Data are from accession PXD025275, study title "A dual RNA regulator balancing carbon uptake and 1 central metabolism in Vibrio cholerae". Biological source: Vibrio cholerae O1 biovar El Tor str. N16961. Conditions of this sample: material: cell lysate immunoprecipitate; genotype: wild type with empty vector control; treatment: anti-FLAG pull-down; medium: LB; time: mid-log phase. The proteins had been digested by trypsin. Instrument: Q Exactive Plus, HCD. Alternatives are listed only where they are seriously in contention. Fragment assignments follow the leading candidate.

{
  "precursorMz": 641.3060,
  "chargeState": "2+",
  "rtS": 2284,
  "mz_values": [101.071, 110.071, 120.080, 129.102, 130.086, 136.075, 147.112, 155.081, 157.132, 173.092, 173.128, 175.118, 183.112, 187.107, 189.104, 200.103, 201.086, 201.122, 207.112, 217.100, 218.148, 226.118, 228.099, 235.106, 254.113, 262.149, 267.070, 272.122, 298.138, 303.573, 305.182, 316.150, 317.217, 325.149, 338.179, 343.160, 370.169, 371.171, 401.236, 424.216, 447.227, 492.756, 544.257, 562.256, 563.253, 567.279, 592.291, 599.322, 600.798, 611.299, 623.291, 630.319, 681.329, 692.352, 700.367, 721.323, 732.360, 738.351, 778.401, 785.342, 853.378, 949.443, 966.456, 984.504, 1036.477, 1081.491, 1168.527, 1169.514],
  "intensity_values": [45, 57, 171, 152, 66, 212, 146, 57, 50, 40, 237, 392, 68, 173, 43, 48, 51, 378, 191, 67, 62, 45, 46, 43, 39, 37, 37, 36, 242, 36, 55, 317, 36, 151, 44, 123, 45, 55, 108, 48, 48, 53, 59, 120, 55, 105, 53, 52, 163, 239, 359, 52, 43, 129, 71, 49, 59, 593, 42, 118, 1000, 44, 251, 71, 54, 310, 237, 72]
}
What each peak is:
  101.071 imm(Q)
  136.075 imm(Y)
  173.128 a2+
  175.118 y1+
  183.112 b2-H2O+
  201.122 b2+
  298.138 b3-H2O+
  316.150 b3+
  338.179 y2+
  544.257 b5+
  567.279 y4+
  681.329 y5+
  721.323 y6-NH3+
  738.351 y6+
  853.378 y7+
  949.443 y8-NH3+
  966.456 y8+
  1081.491 y9+
  1168.527 y10+
Likeliest peptide: LSDIDGNTQYR
Estimated probability: 0.99
Runners-up: none close
Modifications: none | Calculated monoisotopic mass: 1280.5997 Da | Mass error: -1.8 ppm | Intensity explained: 53% | Bond coverage: 9 of 10 | Neutral mass: 1280.597 Da | Order not shown by the fragments: T8-Q9